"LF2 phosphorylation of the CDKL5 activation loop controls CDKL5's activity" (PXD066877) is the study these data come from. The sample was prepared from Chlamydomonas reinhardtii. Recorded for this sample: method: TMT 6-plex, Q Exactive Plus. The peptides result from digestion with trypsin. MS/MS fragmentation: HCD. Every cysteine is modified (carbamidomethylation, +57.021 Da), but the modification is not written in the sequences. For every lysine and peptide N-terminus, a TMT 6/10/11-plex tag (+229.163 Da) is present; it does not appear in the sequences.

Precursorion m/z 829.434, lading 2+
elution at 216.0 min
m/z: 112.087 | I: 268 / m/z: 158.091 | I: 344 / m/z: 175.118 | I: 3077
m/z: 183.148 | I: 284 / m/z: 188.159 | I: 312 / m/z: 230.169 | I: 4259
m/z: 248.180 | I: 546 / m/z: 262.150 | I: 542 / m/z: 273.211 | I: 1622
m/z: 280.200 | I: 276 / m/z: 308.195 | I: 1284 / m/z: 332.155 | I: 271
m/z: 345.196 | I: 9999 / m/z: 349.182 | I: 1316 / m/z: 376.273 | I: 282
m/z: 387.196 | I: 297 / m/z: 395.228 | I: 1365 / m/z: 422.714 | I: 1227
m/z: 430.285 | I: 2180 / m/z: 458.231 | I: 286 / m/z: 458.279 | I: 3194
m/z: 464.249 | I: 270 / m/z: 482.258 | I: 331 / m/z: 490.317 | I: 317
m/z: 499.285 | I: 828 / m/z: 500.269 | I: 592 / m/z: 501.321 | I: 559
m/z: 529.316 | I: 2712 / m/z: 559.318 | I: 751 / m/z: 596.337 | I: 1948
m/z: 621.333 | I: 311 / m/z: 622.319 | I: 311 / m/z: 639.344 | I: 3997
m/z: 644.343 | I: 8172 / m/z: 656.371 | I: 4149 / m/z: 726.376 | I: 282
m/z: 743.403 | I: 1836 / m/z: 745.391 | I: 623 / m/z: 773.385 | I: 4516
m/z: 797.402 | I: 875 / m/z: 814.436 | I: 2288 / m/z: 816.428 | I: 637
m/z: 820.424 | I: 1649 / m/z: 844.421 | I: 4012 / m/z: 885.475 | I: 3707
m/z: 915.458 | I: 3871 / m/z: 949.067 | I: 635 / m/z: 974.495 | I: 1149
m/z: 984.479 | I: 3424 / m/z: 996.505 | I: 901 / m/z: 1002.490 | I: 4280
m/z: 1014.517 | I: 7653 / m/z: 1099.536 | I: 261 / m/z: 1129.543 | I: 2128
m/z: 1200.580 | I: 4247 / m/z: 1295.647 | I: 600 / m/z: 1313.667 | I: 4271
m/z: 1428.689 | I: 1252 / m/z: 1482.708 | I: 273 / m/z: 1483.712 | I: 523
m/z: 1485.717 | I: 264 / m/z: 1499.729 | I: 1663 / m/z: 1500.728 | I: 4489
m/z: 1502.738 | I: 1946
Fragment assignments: 175.118 is y1 +R, 262.150 is y2 +S, 349.182 is y3 +S, 559.318 is y5 +PI, 656.371 is y6 +P, 743.403 is y7 +S, 814.436 is y8 +A, 885.475 is y9 +A, 1014.517 is y10 +E, 1129.543 is y11 +D, 1200.580 is y12 +A, 1313.667 is y13 +I, 345.196 is b1 +D, 458.279 is b2 +I, 529.316 is b3 +A, 644.343 is b4 +D, 773.385 is b5 +E, 844.421 is b6 +A, 915.458 is b7 +A, 1002.490 is b8 +S, 1099.536 is b9 +P, 158.091 is y1-NH3, 332.155 is y3-NH3, 639.344 is y6-NH3, 726.376 is y7-NH3, 996.505 is y10-H2O, 1295.647 is y13-H2O, 984.479 is b8-H2O, 430.285 is a2, 501.321 is a3, 745.391 is a5, 816.428 is a6, 974.495 is a8, 820.424 is precursor-H2O(2+), 308.195 is internal-PPI, 395.228 is internal-SPPI, 482.258 is internal-PPISS, 112.087 is R-NH3 immonium, 230.169 is tag ion
First choice: DIADEAASPPISSR (0.99)
Monoisotopic mass: 1656.8522 Da
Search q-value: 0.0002
Neutral mass: 1656.853 Da